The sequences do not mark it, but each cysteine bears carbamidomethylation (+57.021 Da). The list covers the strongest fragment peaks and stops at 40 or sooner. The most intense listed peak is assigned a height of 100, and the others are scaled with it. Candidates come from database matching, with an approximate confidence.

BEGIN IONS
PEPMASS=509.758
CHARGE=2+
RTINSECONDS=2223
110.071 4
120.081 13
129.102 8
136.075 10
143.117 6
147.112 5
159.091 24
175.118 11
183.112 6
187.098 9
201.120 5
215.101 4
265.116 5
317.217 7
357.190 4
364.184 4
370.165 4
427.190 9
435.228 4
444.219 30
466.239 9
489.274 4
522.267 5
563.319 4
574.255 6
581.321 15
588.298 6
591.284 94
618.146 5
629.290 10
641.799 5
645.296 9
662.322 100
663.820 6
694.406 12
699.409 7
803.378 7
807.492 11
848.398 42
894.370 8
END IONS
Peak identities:
ion	m/z
immonium F	120.08
a2+	143.12
immonium W	159.09
y1+	175.12
b3+	357.19
y3-NH3+	370.17
y4-NH3+	427.19
y4+	444.22
y5-NH3+	574.26
y5+	591.28
y6-NH3+	645.30
y6+	662.32
y7+	848.40
Match: GLWAFGPDR (0.99)
Share of listed intensity explained: 66%
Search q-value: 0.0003
Source protein: SNU114 homolog (PPAR00522_LOCUS5421, A0A7S0YGH6)
Residues the ladder does not order: G1-L2, G6-D8

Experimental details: Sample from Polytomella sp. SAG 198.80. Sample conditions: strain: SAG 198.80; material: cells; medium: HBP medium with butyrate (1 gC/L); time: exponential growth phase. The proteins were cleaved with trypsin. Run on Q Exactive HF.